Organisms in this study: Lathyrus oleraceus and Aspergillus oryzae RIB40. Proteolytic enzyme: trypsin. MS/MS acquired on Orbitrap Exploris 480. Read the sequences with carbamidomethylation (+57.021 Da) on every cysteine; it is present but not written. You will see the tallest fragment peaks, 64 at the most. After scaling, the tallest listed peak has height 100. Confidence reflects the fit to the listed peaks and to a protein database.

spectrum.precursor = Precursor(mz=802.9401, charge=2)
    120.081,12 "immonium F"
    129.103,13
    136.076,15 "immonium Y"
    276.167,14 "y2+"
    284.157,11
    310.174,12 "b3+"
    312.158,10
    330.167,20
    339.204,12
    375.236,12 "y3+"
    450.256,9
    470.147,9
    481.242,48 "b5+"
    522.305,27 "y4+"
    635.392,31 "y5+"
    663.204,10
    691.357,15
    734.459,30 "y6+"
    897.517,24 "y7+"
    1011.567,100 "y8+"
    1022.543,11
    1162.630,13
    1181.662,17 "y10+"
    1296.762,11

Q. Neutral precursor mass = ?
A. Evaluating 2 × (m/z − 1.00728) gives 1603.866 Da.

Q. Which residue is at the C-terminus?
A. Arginine, i.e. R.

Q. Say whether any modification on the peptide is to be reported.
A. Yes (cyclisation to pyroglutamate on the N-terminus).

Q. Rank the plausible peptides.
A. [-17.0265]-QVVNGINYVIFVTR (0.99)

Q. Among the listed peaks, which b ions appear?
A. b3 and b5.

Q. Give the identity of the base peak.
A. Identity of m/z 1011.567: y8+ - the last 8 residues (NYVIFVTR), charge 1+.

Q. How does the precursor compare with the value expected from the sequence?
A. Calc. m/z 802.9434, error -4.1 ppm.

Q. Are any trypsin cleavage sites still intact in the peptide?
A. None.